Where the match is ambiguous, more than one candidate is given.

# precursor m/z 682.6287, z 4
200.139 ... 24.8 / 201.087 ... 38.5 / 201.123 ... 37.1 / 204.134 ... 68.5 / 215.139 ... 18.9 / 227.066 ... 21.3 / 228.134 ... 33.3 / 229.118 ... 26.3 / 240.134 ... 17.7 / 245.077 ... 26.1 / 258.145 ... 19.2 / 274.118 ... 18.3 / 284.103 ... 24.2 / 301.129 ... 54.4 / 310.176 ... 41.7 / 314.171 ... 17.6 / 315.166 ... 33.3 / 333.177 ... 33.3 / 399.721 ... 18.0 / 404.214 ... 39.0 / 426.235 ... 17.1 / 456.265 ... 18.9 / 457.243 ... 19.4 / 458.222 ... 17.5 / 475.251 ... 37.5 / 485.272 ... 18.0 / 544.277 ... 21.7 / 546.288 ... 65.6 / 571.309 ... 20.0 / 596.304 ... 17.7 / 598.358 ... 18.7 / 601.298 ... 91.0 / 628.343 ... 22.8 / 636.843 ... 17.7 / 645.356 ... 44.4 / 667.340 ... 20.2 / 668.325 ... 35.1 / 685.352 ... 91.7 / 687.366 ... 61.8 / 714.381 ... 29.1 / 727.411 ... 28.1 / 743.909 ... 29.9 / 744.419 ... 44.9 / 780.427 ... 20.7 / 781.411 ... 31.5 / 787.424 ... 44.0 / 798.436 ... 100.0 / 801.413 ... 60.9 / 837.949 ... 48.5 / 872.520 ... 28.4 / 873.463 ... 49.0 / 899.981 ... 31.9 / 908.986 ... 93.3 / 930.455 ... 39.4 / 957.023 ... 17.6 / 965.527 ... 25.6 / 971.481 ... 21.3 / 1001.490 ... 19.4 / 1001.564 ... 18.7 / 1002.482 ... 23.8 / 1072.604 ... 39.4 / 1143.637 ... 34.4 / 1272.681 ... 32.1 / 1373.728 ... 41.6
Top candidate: LAESGLNIIAATSLTEAAEKVVAAAEGK (confident, 99%)
Modifications: none; Mass error: +5.7 ppm; Explained intensity: 69%; Bonds covered: 23 of 27; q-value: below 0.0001; Taxon: Aliivibrio salmonicida; Observed mass: 2726.486 Da
Fragment matches:
200.139 ... 24.8 = int LN-CO / 201.087 ... 38.5 = int AE / 201.123 ... 37.1 = int SL / 204.134 ... 68.5 = y2+ / 215.139 ... 18.9 = int LT / 227.066 ... 21.3 = n/a / 228.134 ... 33.3 = int LN / 229.118 ... 26.3 = n/a / 240.134 ... 17.7 = int EK-H2O / 245.077 ... 26.1 = n/a / 258.145 ... 19.2 = int EK / 274.118 ... 18.3 = n/a / 284.103 ... 24.2 = n/a / 301.129 ... 54.4 = n/a / 310.176 ... 41.7 = n/a / 314.171 ... 17.6 = b3+ / 315.166 ... 33.3 = y3-H2O+ / 333.177 ... 33.3 = y3+ / 399.721 ... 18.0 = n/a / 404.214 ... 39.0 = y4+ / 426.235 ... 17.1 = n/a / 456.265 ... 18.9 = n/a / 457.243 ... 19.4 = y5-H2O+ / 458.222 ... 17.5 = b5+ / 475.251 ... 37.5 = y5+ / 485.272 ... 18.0 = n/a / 544.277 ... 21.7 = n/a / 546.288 ... 65.6 = y6+ / 571.309 ... 20.0 = b6+ / 596.304 ... 17.7 = n/a / 598.358 ... 18.7 = n/a / 601.298 ... 91.0 = n/a / 628.343 ... 22.8 = n/a / 636.843 ... 17.7 = y13++ / 645.356 ... 44.4 = y7+ / 667.340 ... 20.2 = b7-H2O+ / 668.325 ... 35.1 = b7-NH3+ / 685.352 ... 91.7 = b7+ / 687.366 ... 61.8 = y14++ / 714.381 ... 29.1 = n/a / 727.411 ... 28.1 = n/a / 743.909 ... 29.9 = y15++ / 744.419 ... 44.9 = y8+ / 780.427 ... 20.7 = b8-H2O+ / 781.411 ... 31.5 = b8-NH3+ / 787.424 ... 44.0 = y16++ / 798.436 ... 100.0 = b8+ / 801.413 ... 60.9 = n/a / 837.949 ... 48.5 = y17++ / 872.520 ... 28.4 = y9+ / 873.463 ... 49.0 = y18++ / 899.981 ... 31.9 = y19-H2O++ / 908.986 ... 93.3 = y19++ / 930.455 ... 39.4 = n/a / 957.023 ... 17.6 = y20-NH3++ / 965.527 ... 25.6 = y20++ / 971.481 ... 21.3 = n/a / 1001.490 ... 19.4 = n/a / 1001.564 ... 18.7 = y10+ / 1002.482 ... 23.8 = n/a / 1072.604 ... 39.4 = y11+ / 1143.637 ... 34.4 = y12+ / 1272.681 ... 32.1 = y13+ / 1373.728 ... 41.6 = y14+
Apparently also in the isolation window: WNITLVEDAAESLGSFYK [z=3] - 301.129 -> b2+ | 310.176 -> y2+ | 544.277 -> y4+ | 601.298 -> y5+ | 628.343 -> b5+ | 714.381 -> y6+ | 727.411 -> b6+ | 801.413 -> y7+ | 930.455 -> y8+ | 971.481 -> b8+ | 1001.490 -> y9+

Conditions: Origin (species): Aliivibrio salmonicida LFI1238. The study tests whether the fish pathogen Aliivibrio salmonicida LFI1238 can degrade and use chitin despite gene decay in its chitinolytic pathway. Proteomics was done on cultures grown on beta-chitin as the sole carbon source, split into supernatant, cell pellet and substrate-bound fractions, to detect the chitinase and lytic polysaccharide monooxygenases. Sample conditions: strain: LFI1238; medium: minimal medium with 1% beta-chitin as sole carbon source; time: mid-exponential phase. Enzymatic digestion was performed using trypsin. Precursors were fragmented using HCD; instrument: Q Exactive.